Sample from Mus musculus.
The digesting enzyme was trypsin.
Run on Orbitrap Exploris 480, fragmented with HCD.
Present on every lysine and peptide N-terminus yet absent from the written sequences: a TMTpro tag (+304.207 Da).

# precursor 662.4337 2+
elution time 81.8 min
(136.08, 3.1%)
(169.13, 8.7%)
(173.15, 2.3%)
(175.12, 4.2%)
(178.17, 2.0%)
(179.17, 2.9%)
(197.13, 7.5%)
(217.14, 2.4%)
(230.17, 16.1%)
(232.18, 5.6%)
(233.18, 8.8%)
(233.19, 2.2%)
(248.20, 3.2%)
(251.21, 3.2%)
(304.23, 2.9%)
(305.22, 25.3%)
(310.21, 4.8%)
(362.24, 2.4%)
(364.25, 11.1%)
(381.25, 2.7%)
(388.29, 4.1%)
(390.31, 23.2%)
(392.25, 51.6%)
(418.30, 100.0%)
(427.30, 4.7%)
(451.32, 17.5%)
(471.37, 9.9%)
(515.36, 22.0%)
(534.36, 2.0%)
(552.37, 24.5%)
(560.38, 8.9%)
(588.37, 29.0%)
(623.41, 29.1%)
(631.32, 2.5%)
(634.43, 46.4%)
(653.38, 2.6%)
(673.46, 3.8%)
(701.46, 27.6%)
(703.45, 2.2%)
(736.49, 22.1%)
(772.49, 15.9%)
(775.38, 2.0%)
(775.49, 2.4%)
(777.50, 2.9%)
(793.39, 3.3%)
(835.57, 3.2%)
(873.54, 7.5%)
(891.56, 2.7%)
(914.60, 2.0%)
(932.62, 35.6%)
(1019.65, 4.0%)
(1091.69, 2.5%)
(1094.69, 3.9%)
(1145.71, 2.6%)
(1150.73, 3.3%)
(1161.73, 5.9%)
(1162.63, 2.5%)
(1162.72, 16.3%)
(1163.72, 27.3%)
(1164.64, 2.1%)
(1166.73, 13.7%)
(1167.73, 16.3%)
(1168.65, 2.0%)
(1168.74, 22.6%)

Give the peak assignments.
451.32 y1 +K; 552.37 y2 +T; 623.41 y3 +A; 736.49 y4 +L; 835.57 y5 +V; 932.62 y6 +P; 392.25 b1 +S; 588.37 b3 +PV; 701.46 b4 +L; 772.49 b5 +A; 873.54 b6 +T; 534.36 y2-H2O; 914.60 y6-H2O; 364.25 a1; 560.38 a3; 673.46 a4; 310.21 internal-PVL; 381.25 internal-PVLA; 305.22 intact tag

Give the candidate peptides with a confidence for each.
#1 SPVLATK - 99%

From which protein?
Solute carrier family 26 member 6 (Slc26a6, Q8CIW6), residues 751 to 757.